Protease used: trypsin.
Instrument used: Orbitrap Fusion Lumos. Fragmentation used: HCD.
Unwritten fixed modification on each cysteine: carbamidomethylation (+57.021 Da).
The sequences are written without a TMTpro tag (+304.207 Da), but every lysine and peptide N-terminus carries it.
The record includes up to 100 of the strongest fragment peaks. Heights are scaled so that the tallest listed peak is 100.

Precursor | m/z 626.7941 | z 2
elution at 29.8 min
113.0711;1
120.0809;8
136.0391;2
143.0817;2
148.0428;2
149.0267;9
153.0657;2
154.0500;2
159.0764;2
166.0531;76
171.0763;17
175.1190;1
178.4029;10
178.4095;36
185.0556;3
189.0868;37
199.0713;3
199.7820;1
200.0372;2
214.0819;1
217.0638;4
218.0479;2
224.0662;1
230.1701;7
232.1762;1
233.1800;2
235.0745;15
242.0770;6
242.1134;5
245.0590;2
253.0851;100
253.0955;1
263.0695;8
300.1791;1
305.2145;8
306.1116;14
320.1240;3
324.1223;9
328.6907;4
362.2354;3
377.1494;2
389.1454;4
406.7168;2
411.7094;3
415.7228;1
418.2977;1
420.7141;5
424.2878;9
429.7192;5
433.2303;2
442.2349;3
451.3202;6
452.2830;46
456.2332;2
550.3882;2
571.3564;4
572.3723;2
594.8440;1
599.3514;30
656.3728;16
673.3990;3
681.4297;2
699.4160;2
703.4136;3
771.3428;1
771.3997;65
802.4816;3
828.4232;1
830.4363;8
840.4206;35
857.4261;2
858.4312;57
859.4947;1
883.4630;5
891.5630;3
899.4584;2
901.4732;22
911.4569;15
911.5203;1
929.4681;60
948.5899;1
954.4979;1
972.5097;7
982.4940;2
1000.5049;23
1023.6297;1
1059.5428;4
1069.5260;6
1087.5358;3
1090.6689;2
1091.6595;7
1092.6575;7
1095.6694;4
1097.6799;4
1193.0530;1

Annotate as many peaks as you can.
y1 at 166.0531, y2 at 253.0851, y3 at 324.1223, b1 at 452.2830, b2 at 599.3514, b3 at 656.3728, b4 at 771.3997, b5 at 858.4312, b6 at 929.4681, b7 at 1000.5049, b8 at 1087.5358, y1-18 at 148.0428, y2-64 at 189.0868, y2-18 at 235.0745, y3-18 at 306.1116, y4-18 at 377.1494, b5-18 at 840.4206, b6-18 at 911.4569, b7-18 at 982.4940, b8-18 at 1069.5260, a1 at 424.2878, a2 at 571.3564, a5 at 830.4363, a6 at 901.4732, a7 at 972.5097, a8 at 1059.5428, int AA at 143.0817, int SA at 159.0764, int FGD at 320.1240, imm(F) at 120.0809, cleaved tag at 305.2145

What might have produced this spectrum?
FFGDSAASM(ox)
Assignment confidence: 99%

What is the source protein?
Hypoxia up-regulated protein 1 (HYOU1, Q9Y4L1), residues 80 to 88.

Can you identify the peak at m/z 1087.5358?
m/z 1087.5358 is due to b8, that is, the first 8 residues (FFGDSAAS), charge 1+.

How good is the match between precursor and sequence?
That is an error of -2.4 ppm, since the calculated m/z is 626.7956.

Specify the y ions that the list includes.
y1, y2 and y3.